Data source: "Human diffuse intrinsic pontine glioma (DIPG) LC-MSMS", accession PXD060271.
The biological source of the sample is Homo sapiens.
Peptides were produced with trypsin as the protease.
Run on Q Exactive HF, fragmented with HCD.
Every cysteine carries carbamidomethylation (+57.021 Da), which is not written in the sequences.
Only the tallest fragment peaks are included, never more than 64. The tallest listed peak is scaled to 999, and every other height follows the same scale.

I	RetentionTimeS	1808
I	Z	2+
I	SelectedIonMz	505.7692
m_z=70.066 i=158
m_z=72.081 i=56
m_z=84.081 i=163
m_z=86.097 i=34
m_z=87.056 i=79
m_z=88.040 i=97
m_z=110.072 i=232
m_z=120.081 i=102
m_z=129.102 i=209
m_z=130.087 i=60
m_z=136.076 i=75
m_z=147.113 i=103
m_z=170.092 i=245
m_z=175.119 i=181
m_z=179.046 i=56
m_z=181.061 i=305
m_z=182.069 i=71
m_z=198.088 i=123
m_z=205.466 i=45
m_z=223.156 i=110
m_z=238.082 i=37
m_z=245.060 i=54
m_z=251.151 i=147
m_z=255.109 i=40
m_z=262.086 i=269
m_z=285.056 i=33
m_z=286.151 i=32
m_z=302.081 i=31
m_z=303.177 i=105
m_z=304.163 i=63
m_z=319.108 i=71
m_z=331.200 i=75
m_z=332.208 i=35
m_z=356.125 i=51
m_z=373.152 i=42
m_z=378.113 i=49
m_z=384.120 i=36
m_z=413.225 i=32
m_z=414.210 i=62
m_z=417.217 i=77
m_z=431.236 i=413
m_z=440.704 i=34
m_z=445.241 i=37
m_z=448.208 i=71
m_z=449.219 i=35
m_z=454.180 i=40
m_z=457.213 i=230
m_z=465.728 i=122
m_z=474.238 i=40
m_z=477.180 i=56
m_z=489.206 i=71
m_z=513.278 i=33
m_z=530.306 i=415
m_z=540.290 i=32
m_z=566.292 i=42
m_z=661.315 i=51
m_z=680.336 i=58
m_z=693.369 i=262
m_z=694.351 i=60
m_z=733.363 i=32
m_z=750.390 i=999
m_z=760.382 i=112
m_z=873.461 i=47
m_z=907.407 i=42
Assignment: HLVTDNPSK (99%)
Modifications: none | Explained intensity: 27% | Cleavages seen: 6 of 8 | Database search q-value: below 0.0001 | Protein match: ORC ubiquitin ligase 1 (OBI1, Q5W0B1) | Residues: 143-151 | Measured neutral mass: 1009.524 Da | Order taken from the database: T4-D5, P7-S8
Fragment assignments: immonium H 110.072; y1-H2O 129.102; immonium K-NH3 84.081; immonium P 70.066; b2 251.151; y7 760.382; a2 223.156; y1 147.113; immonium D 88.040; immonium N 87.056; y3 331.200; y1-NH3 130.087; b6 680.336; immonium V 72.081; y6 661.315; y8 873.461; b5 566.292; y4 445.241; b3-H2O 332.208; immonium L/I 86.097